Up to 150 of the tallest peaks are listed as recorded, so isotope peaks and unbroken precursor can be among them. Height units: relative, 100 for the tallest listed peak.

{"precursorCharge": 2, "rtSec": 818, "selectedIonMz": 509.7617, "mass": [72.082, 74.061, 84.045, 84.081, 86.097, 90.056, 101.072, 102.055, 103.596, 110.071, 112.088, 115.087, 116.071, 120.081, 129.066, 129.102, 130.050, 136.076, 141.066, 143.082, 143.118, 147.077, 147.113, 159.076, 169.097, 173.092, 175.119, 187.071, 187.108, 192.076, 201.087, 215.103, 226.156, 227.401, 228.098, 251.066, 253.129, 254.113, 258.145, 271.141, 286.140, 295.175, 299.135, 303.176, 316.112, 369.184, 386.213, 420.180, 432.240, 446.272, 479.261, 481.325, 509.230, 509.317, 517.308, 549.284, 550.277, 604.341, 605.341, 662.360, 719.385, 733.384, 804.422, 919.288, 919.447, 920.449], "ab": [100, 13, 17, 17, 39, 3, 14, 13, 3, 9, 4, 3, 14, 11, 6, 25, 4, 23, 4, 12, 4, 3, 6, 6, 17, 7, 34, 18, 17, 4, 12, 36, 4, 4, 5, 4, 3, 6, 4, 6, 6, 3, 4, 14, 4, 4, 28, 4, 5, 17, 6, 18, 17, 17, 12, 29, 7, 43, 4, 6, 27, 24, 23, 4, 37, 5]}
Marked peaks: {"175.119": "y1 +R", "446.272": "y4 +SAL", "517.308": "y5 +A", "604.341": "y6 +S", "733.384": "y7 +E", "804.422": "y8 +A", "919.447": "y9 +D", "215.103": "b2 +VD", "286.140": "b3 +A", "187.108": "a2", "258.145": "a3", "141.066": "int(SA-H2O)", "159.076": "int(SA)", "173.092": "int(AE-CO)", "187.071": "int(DA)", "201.087": "int(AE)", "316.112": "int(DAE)", "72.082": "Imm-V", "84.045": "Imm-E-H2O", "86.097": "Imm-L/I", "102.055": "Imm-E", "112.088": "Imm-R-NH3", "605.341": "y6 iso1", "920.449": "y9 iso1"}
Top hit: VDAESASALR (secure, 99%)
PTMs: none; Elemental formula: C41H71N13O17; Calculated monoisotopic mass: 1017.5091 Da; Precursor error: -0.2 ppm; Intensity explained: 54%; Backbone bonds with an ion: 7 of 9; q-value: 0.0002; Protein match: Lipoprotein (MXAN_0662, Q1DEJ3); Organism: Myxococcus xanthus; Measured neutral mass: 1017.509 Da

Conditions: Origin (species): Myxococcus xanthus DK 1622. Recorded for this sample: strain: DK1622 derivative. Digestion was done with trypsin. Acquired on Q Exactive.